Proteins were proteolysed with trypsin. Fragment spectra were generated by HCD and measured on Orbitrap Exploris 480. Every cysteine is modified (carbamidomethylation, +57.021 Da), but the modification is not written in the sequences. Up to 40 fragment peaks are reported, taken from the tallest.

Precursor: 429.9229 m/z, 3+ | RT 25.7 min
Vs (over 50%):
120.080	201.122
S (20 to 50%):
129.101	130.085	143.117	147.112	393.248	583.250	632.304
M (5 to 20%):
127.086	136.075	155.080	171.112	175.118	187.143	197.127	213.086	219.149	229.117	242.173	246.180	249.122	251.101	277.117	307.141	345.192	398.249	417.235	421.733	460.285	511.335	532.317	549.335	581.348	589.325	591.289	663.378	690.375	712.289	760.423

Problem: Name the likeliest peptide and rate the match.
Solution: LRQINNGVFVK (99%)

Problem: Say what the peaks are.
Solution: 120.08 [Imm-F] | 127.09 [b2-NH3²⁺] | 129.10 [y1-H2O] | 130.09 [y1-NH3] | 147.11 [y1] | 197.13 [y3²⁺] | 246.18 [y2] | 393.25 [y3] | 398.25 [b3] | 511.34 [b4] | 549.34 [y5] | 663.38 [y6]

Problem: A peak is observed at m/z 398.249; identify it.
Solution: Peak at m/z 398.249, assigned b3: the first 3 residues (LRQ), charge 1+.